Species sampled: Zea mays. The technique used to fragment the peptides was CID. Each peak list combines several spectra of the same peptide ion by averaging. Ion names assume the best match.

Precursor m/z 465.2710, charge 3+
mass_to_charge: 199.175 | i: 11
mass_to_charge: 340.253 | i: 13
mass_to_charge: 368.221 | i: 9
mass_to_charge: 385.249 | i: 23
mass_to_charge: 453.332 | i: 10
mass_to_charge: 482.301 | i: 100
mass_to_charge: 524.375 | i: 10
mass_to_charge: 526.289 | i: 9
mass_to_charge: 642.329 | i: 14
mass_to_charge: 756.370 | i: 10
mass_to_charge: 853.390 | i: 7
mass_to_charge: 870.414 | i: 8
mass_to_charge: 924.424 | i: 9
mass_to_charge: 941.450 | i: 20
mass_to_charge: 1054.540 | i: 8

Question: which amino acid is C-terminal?
R, that is, arginine.

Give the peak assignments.
385.249 [y3+] | 482.301 [y4+] | 642.329 [y5+] | 756.370 [y6+] | 870.414 [y7+] | 941.450 [y8+] | 1054.540 [y9+] | 340.253 [b3+] | 453.332 [b4+] | 524.375 [b5+] | 368.221 [y3-NH3+] | 853.390 [y7-NH3+] | 924.424 [y8-NH3+] | 199.175 [a2+]

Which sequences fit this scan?
LIIIANNC(cam)PPLR (0.99)

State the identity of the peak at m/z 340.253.
The ion observed at m/z 340.253 is b3+. It represents the first 3 residues (LII), charge 1+.